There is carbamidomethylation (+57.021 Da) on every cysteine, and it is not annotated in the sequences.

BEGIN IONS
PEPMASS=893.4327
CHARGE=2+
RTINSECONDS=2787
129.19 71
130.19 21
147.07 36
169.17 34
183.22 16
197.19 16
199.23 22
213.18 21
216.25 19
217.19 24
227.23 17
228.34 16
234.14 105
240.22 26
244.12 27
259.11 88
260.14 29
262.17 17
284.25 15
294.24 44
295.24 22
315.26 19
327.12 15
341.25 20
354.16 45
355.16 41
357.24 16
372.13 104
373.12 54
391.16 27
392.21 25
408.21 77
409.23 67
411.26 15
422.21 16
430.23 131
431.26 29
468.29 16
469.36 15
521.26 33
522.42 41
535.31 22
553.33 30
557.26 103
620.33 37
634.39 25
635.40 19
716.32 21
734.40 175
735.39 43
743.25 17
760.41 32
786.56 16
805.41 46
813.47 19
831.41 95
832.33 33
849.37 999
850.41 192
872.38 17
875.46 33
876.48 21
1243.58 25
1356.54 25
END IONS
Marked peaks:
| m/z | ion |
|---|---|
| 147.07 | y1+ |
| 234.14 | y2+ |
| 430.23 | y4+ |
| 372.13 | b3+ |
| 1243.58 | b10+ |
| 1356.54 | b11+ |
| 129.19 | y1-H2O+ |
| 217.19 | y2-NH3+ |
| 240.22 | b2-NH3+ |
| 354.16 | b3-H2O+ |
| 431.26 | y4+ isotope |
Peptide candidates:
1. KQDPDTWENELPVSK - 0.99
Modifications: none
Bonds covered: 5 of 14
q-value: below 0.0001
Protein match: Ubiquitin carboxyl-terminal hydrolase 13 (USP13, Q92995)
Position in protein: 176-190
Species: Homo sapiens
Neutral mass: 1784.851 Da
Residues whose order the peaks leave open: K1-D3, P4-E10, P12-V13

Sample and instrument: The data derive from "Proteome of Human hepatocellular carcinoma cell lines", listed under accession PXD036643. Sample from Homo sapiens. Sample details: run type: fraction series; strain: HCCLM3; material: cultured cells; health: hepatocellular carcinoma; medium: DMEM with 10% fetal bovine serum; extract: whole-cell lysate tryptic peptides, high-pH reversed-phase fractionated; fraction: 2. Proteins were subjected to digestion with trypsin. Instrument: Q Exactive HF (fragmentation by HCD). Low-resolution MS/MS; allow 0.5 m/z on fragment masses.